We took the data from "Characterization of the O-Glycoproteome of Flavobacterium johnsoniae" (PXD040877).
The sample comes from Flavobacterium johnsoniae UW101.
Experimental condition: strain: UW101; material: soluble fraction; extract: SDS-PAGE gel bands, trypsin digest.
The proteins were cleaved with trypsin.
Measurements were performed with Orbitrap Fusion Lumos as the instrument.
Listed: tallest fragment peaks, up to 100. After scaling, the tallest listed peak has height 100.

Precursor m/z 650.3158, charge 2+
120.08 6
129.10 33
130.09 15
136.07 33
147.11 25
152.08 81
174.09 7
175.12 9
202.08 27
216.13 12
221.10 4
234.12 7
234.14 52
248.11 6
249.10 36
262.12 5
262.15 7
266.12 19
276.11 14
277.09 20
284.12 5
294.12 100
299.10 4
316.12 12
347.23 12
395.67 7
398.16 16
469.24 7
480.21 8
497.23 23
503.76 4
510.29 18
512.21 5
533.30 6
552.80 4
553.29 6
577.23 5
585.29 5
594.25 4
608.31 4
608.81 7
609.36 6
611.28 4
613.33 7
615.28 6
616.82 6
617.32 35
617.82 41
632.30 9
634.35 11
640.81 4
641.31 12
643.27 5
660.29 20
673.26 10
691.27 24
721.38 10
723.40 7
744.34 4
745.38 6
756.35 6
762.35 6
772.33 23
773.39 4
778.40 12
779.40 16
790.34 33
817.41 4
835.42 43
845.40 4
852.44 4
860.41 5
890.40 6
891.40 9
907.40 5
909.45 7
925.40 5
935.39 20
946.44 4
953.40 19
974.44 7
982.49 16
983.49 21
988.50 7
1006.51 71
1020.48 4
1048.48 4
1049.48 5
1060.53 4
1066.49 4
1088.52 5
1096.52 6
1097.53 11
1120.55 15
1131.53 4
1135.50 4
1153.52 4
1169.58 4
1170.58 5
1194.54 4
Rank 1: [Acetyl]-HNPGENVYISK
Assignment confidence: fair
Other possibilities: nothing close
Neutral mass: 1298.617 Da
Marked peaks:
129.10  y_1-H2O
130.09  y_1-NH3
136.07  imm(Y)
147.11  y_1
152.08  a_1
216.13  y_2-H2O
234.14  y_2
266.12  a_2
276.11  b_2-H2O
277.09  b_2-NH3
284.12  internal-PGE
294.12  b_2
347.23  y_3
395.67  b_7^2
398.16  internal-NPGE
497.23  internal-PGENV
503.76  y_9^2
510.29  y_4
577.23  b_5
609.36  y_5
641.31  precursor-H2O^2
660.29  internal-PGENVY
673.26  b_6-H2O
691.27  b_6
723.40  y_6
762.35  a_7
772.33  b_7-H2O
790.34  b_7
835.42  y_7-NH3
852.44  y_7
909.45  y_8
935.39  b_8-H2O
953.40  b_8
988.50  y_9-H2O
1006.51  y_9
1048.48  b_9-H2O
1049.48  b_9-H2O+i
1066.49  b_9
1120.55  y_10
1135.50  b_10-H2O
1153.52  b_10